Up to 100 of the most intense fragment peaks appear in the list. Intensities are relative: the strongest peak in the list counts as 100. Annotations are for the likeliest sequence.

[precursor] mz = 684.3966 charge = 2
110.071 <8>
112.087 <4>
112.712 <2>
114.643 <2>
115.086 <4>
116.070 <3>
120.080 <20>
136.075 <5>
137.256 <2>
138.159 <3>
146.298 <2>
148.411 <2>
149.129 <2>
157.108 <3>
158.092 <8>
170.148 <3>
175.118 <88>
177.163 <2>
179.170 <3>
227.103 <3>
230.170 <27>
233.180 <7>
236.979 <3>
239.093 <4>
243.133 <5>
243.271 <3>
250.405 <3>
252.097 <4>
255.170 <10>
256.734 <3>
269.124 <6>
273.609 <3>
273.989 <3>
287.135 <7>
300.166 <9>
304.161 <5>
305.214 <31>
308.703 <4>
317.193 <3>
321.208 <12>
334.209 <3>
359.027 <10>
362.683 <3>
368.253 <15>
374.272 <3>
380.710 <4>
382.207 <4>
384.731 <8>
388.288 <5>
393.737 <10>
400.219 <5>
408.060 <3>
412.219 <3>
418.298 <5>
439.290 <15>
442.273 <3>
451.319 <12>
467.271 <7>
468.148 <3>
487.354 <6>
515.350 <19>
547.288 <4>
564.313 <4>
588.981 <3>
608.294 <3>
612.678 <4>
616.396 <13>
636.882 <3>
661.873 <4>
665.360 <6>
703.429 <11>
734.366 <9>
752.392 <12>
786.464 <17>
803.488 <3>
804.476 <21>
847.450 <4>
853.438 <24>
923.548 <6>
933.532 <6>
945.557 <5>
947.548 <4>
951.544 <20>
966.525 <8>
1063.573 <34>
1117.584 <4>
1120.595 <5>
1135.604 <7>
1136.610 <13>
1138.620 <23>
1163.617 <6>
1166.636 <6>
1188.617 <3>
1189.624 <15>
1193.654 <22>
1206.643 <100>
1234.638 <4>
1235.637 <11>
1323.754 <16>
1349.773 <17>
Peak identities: y1 = 175.118, tag ion = 305.214, y7 = 853.438, b5 = 804.476, immonium F = 120.080, b6 = 951.544, b2 = 515.350, b5-H2O = 786.464, b3 = 616.396, y6 = 752.392, b4 = 703.429, y1-NH3 = 158.092, y8 = 966.525, y2-NH3 = 287.135, b6-H2O = 933.532, y5 = 665.360, a6 = 923.548, a2 = 487.354, y3-NH3 = 400.219, y2 = 304.161, y4 = 564.313, immonium R-NH3 = 112.087, y4-NH3 = 547.288, a1 = 374.272, y1-H2O = 157.108
Interpretation: (tmtpro)-PITSTFLER - near certain, 99%
PTMs: a TMTpro tag on the N-terminus; Calculated monoisotopic mass: 1366.7781 Da; Explained intensity: 37%; Bond coverage: 8 of 8; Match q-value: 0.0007; Residues whose order the peaks leave open: none

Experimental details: The sample under study is from Mus musculus. Sample conditions: strain: C57BL/6J; genotype: wild type; mixed in run: ages 6, 15, 24 and 30 months. Digestion of the proteins employed trypsin. MS used: Orbitrap Fusion Lumos.